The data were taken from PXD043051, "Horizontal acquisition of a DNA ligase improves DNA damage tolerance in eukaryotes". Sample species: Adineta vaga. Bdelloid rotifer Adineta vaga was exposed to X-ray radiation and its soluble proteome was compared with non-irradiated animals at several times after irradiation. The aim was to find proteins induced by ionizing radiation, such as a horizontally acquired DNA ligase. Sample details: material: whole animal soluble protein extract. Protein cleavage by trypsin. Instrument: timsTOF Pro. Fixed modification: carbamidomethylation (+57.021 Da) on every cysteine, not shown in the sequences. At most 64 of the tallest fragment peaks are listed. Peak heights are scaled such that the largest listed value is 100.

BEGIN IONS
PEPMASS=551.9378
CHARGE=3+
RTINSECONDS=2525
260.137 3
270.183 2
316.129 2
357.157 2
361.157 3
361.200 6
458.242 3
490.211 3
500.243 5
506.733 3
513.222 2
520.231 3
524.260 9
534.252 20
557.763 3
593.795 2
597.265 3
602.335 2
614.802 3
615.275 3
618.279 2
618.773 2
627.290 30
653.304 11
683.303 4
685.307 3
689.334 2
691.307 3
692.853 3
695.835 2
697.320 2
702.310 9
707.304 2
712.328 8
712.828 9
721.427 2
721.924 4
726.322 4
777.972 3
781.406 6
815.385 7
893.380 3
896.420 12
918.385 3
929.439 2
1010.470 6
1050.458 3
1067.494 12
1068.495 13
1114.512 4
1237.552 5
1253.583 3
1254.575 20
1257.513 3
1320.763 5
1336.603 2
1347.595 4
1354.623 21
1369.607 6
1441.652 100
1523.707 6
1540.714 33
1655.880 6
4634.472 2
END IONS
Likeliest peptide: IVSTWGNDKEYWR
Probability: 99%
Molecular formula: C76H108N20O22
Intensity explained: 67%
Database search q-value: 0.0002
Observed mass: 1652.792 Da
Peak assignments: 361.200 (y2) | 524.260 (y3) | 653.304 (y4) | 781.406 (y5) | 896.420 (y6) | 1010.470 (y7) | 1067.494 (y8) | 534.252 (y8^2) | 1253.583 (y9) | 627.290 (y9^2) | 1354.623 (y10) | 1441.652 (y11) | 1540.714 (y12) | 1050.458 (y8-NH3) | 618.279 (y9-H2O^2) | 618.773 (y9-NH3^2) | 1336.603 (y10-H2O) | 712.328 (y11-H2O^2) | 712.828 (y11-NH3^2) | 1523.707 (y12-NH3) | 1068.495 (y8+i)